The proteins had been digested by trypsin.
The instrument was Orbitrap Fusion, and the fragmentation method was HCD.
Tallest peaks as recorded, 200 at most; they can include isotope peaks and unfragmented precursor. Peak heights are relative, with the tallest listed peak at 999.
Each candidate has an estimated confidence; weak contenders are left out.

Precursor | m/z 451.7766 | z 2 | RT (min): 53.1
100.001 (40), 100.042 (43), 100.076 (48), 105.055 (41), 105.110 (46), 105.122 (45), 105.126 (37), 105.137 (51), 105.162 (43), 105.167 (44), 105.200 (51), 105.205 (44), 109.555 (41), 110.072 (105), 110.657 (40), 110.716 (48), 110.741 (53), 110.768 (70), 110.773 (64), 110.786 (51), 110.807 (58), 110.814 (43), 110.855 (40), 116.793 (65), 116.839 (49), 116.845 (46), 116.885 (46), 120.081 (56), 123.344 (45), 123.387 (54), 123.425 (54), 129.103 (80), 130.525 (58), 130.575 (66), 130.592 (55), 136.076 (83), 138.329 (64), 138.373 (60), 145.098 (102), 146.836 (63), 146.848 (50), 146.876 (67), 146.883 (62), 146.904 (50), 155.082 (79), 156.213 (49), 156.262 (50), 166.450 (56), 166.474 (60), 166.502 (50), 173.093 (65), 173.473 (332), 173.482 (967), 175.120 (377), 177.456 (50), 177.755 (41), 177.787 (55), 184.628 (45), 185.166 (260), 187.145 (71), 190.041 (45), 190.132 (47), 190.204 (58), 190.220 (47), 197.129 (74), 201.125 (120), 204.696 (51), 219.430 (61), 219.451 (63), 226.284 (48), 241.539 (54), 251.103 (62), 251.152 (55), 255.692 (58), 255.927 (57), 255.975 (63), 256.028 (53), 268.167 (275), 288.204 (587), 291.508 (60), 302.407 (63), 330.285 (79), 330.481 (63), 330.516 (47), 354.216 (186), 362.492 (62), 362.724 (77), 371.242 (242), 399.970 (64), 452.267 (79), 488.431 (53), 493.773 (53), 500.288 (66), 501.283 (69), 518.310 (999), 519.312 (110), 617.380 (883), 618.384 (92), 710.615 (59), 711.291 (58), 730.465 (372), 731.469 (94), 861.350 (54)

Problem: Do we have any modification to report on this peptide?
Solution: No, none to report.

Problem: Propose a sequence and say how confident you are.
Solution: ATLVFPVR (confidence 0.99)

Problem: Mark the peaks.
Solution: 120.081 Imm-F, 145.098 a2, 155.082 b2-H2O, 173.093 b2, 175.120 y1, 268.167 b3-H2O, 354.216 y3-NH3, 371.242 y3, 501.283 y4-NH3, 518.310 y4, 519.312 y4 isotope, 617.380 y5, 618.384 y5 isotope, 730.465 y6, 731.469 y6 isotope

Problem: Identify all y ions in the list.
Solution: y1, y3, y4, y5 and y6.

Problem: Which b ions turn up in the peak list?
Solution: b2.